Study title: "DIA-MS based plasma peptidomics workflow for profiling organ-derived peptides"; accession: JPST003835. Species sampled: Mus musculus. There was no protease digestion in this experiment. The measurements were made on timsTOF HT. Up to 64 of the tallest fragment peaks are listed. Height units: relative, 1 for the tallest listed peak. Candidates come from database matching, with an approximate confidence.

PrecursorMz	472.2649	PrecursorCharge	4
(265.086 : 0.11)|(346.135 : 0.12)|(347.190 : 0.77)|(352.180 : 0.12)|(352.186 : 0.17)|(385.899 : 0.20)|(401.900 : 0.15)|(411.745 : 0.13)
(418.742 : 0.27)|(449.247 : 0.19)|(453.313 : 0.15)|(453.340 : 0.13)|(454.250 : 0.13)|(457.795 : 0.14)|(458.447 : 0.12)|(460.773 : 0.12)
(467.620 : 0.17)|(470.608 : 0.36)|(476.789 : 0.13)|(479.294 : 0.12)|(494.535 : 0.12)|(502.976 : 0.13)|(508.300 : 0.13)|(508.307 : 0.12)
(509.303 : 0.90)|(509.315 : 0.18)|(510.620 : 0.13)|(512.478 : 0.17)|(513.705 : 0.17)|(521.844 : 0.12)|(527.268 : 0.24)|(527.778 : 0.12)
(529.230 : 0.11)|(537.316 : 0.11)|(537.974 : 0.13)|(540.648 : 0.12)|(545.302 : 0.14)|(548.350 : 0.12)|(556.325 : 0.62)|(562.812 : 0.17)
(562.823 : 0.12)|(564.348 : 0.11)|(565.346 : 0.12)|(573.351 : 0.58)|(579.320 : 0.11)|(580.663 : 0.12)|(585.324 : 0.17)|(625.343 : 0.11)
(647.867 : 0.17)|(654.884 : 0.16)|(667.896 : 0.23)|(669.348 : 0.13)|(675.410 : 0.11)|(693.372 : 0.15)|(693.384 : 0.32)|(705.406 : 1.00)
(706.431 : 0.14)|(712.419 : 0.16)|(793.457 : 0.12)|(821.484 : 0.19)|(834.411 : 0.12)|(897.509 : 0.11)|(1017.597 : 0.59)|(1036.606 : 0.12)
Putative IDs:
#1 EFSITYKPVKHGRPGIG (99%)
Theoretical neutral mass: 1885.0210 Da | Mass error: +5.0 ppm | Intensity explained: 46% | Backbone bonds with an ion: 10 of 16 | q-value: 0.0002 | Protein: Small ribosomal subunit protein uS19 (Rps15, P62843) | Order not fixed by the main ion series: E1-F2, G12-G17
Peak annotations:
(265.086 : 0.11) ?|(346.135 : 0.12) b3-H2O|(347.190 : 0.77) y7 2+|(352.180 : 0.12) ?|(352.186 : 0.17) ?|(385.899 : 0.20) ?|(401.900 : 0.15) ?|(411.745 : 0.13) ?
(418.742 : 0.27) ?|(449.247 : 0.19) ?|(453.313 : 0.15) ?|(453.340 : 0.13) ?|(454.250 : 0.13) ?|(457.795 : 0.14) ?|(458.447 : 0.12) ?|(460.773 : 0.12) y9 2+
(467.620 : 0.17) ?|(470.608 : 0.36) y13 3+|(476.789 : 0.13) ?|(479.294 : 0.12) ?|(494.535 : 0.12) ?|(502.976 : 0.13) ?|(508.300 : 0.13) y14 3+|(508.307 : 0.12) ?
(509.303 : 0.90) y10 2+|(509.315 : 0.18) ?|(510.620 : 0.13) ?|(512.478 : 0.17) ?|(513.705 : 0.17) ?|(521.844 : 0.12) ?|(527.268 : 0.24) ?|(527.778 : 0.12) ?
(529.230 : 0.11) ?|(537.316 : 0.11) y15 3+|(537.974 : 0.13) ?|(540.648 : 0.12) ?|(545.302 : 0.14) ?|(548.350 : 0.12) ?|(556.325 : 0.62) y6|(562.812 : 0.17) ?
(562.823 : 0.12) ?|(564.348 : 0.11) ?|(565.346 : 0.12) ?|(573.351 : 0.58) y11 2+|(579.320 : 0.11) ?|(580.663 : 0.12) ?|(585.324 : 0.17) ?|(625.343 : 0.11) ?
(647.867 : 0.17) ?|(654.884 : 0.16) y12 2+|(667.896 : 0.23) ?|(669.348 : 0.13) ?|(675.410 : 0.11) internal PVKHGR|(693.372 : 0.15) ?|(693.384 : 0.32) y7|(705.406 : 1.00) y13 2+
(706.431 : 0.14) ?|(712.419 : 0.16) ?|(793.457 : 0.12) ?|(821.484 : 0.19) y8|(834.411 : 0.12) ?|(897.509 : 0.11) ?|(1017.597 : 0.59) y10|(1036.606 : 0.12) ?